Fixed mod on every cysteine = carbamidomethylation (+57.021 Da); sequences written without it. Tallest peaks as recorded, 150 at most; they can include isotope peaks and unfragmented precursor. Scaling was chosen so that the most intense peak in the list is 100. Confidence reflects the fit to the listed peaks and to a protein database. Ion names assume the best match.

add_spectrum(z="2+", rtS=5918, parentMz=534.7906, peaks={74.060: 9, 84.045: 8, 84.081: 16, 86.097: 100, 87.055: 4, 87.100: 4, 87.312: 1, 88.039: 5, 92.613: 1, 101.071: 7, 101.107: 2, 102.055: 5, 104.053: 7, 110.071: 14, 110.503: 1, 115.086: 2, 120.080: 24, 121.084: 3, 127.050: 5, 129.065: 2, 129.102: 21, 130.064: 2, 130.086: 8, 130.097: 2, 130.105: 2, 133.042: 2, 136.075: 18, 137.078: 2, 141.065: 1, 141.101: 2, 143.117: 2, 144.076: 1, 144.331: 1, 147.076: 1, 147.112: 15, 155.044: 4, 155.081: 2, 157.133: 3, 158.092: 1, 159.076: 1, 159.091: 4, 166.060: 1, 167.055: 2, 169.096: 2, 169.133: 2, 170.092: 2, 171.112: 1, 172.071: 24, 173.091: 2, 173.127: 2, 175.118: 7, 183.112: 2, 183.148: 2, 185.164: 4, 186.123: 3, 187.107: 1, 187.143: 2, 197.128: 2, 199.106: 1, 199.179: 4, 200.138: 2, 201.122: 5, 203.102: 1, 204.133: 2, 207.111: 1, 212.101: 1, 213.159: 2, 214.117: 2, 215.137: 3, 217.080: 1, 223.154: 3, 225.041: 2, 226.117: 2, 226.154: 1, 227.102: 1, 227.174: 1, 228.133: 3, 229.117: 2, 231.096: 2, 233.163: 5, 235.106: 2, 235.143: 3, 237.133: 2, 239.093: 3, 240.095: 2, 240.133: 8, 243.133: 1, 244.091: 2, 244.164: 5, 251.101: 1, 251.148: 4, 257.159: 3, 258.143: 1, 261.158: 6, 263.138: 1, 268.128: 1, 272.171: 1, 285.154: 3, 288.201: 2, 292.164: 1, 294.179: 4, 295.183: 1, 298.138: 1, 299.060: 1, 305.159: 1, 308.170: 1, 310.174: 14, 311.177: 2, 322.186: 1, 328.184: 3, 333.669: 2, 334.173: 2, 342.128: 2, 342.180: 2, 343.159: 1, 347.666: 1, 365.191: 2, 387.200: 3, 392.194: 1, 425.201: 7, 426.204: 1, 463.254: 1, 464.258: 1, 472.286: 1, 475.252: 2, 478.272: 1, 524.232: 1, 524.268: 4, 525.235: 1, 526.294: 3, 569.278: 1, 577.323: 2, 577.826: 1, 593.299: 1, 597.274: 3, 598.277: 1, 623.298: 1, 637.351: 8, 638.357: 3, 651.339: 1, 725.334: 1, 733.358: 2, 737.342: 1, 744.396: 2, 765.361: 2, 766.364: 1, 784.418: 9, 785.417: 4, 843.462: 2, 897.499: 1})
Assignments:
147.112,y1 +K
310.174,y2 +Y
425.201,y3 +D
524.268,y4 +V
637.351,y5 +L
784.418,y6 +F
897.499,y7 +I
172.071,b2 +GN
285.154,b3 +I
129.102,y1-H2O
130.086,y1-NH3
292.164,y2-H2O
155.044,b2-NH3
268.128,b3-NH3
144.076,a2
257.159,a3
185.164,internal LV-CO
200.138,internal NI-CO
213.159,internal LV
228.133,internal NI
233.163,internal IF-CO
261.158,internal IF
328.184,internal LVD
475.252,internal FLVD
84.081,Imm-K-NH3
86.097,Imm-L/I
87.055,Imm-N
88.039,Imm-D
101.107,Imm-K
120.080,Imm-F
136.075,Imm-Y
87.100,Imm-L/I M+1
121.084,Imm-F M+1
137.078,Imm-Y M+1
311.177,y2 M+1
426.204,y3 M+1
638.357,y5 M+1
785.417,y6 M+1
Putative peptide: GNIFLVDYK
Chance of being right: 0.99
Competing matches: n/a
Mods: none; Chemical formula: C51H77N11O14; Error: +1.4 ppm; Order not shown by the fragments: G1-N2

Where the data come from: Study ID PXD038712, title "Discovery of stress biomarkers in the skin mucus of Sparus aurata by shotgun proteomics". Biological source: Sparus aurata. Recorded for this sample: material: skin mucus; treatment: repeated net-handling. Proteolytic enzyme: trypsin. Tandem mass spectra were obtained on Q Exactive.